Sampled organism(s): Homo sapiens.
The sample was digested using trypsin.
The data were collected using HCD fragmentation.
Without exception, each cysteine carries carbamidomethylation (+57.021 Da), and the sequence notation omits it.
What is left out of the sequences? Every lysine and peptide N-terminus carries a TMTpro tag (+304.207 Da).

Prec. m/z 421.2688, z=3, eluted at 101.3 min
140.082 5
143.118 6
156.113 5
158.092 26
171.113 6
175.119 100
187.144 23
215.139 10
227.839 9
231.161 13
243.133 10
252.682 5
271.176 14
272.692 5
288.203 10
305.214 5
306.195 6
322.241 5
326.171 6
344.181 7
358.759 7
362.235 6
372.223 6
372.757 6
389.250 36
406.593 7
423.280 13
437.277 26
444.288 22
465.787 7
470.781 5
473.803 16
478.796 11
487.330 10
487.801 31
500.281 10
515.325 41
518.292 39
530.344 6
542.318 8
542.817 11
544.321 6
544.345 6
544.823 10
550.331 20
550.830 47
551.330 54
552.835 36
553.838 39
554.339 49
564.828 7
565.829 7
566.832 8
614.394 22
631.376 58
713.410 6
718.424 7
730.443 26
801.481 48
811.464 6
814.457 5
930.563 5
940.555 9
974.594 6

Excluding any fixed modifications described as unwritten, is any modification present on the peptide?
No, there is none to report.

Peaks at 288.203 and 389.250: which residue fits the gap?
It works out to 101.047, which fits threonine (T) (residue mass 101.048).

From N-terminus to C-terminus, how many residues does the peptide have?
8 amino acid residues.

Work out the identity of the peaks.
175.119 y1 +R | 288.203 y2 +I | 389.250 y3 +T | 518.292 y4 +E | 631.376 y5 +L | 730.443 y6 +V | 801.481 y7 +A | 231.161 b1²⁺ +R | 372.757 b4²⁺ +AVL | 437.277 b5²⁺ +E | 974.594 b6 +T | 487.801 b6²⁺ | 544.345 b7²⁺ +I | 158.092 y1-NH3 | 271.176 y2-NH3 | 372.223 y3-NH3 | 500.281 y4-H2O | 515.325 b2-NH3 | 614.394 b3-NH3 | 478.796 b6-H2O²⁺ | 143.118 int. AV-CO | 171.113 int. AV | 187.144 int. TI-CO | 215.139 int. TI | 243.133 int. LE | 326.171 int. LET-H2O | 344.181 int. LET | 305.214 cleaved tag

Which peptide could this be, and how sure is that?
RAVLETIR
Est. probability: 99%
Runners-up: none close

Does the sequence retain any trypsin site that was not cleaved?
1 skipped, after R1.

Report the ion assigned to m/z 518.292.
The peak at m/z 518.292 comes from y4, that is, the last 4 residues (ETIR), charge 1+.